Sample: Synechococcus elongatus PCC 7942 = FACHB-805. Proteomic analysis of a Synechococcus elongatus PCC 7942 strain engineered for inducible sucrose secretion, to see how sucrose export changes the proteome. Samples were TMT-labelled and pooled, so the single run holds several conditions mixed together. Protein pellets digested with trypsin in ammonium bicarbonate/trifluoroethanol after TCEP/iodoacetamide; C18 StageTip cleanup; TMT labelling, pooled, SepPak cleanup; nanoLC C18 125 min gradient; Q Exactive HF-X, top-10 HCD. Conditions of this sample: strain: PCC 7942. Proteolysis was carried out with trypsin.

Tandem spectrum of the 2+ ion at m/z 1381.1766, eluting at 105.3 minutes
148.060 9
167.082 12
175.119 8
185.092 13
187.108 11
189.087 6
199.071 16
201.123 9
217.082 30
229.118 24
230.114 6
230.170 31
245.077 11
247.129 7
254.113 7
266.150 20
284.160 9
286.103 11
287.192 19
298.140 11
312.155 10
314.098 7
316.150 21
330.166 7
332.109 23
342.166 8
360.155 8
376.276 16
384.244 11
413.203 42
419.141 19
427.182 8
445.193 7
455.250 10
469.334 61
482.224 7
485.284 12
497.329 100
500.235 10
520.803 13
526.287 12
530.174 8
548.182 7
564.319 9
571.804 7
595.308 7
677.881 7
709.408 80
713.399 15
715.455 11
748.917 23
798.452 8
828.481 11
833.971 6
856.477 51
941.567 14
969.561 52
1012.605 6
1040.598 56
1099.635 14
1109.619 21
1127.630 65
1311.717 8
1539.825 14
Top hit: [TMT6plex]-GPIPDFIASPSVEISEVESSEDVE
Probability correct: 0.99
Precursor error: -1.7 ppm
Intensity explained: 81%
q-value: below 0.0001
From protein: Transcriptional regulator, XRE family with cupin sensor domain (Synpcc7942_2038, Q31LK1)
Residues: 207-230
Protein's organism: Synechococcus elongatus
Measured neutral mass: 2760.339 Da
Peak identities: 148.060: y1 | 167.082: SP-H2O internal | 185.092: SP internal | 187.108: SV internal | 189.087: SE-CO internal | 199.071: SE-H2O internal | 201.123: IS internal | 217.082: SE internal | 229.118: y2-H2O | 230.170: cleaved tag | 245.077: ED internal | 247.129: y2 | 266.150: PSV-H2O internal | 284.160: PSV internal | 287.192: b1 | 298.140: SVE-H2O internal | 312.155: EIS-H2O internal | 314.098: SED-H2O internal | 316.150: SVE internal | 330.166: EIS internal | 332.109: SED internal | 360.155: PDF internal | 384.244: b2 | 413.203: PSVE internal | 419.141: SSED internal | 445.193: SEVE internal | 469.334: a3 | 497.329: b3 | 526.287: PSVEI internal | 709.408: b5 | 828.481: a6 | 856.477: b6 | 941.567: a7 | 969.561: b7 | 1012.605: a8 | 1040.598: b8 | 1099.635: a9 | 1109.619: b9-H2O | 1127.630: b9 | 1311.717: b11 | 1539.825: b13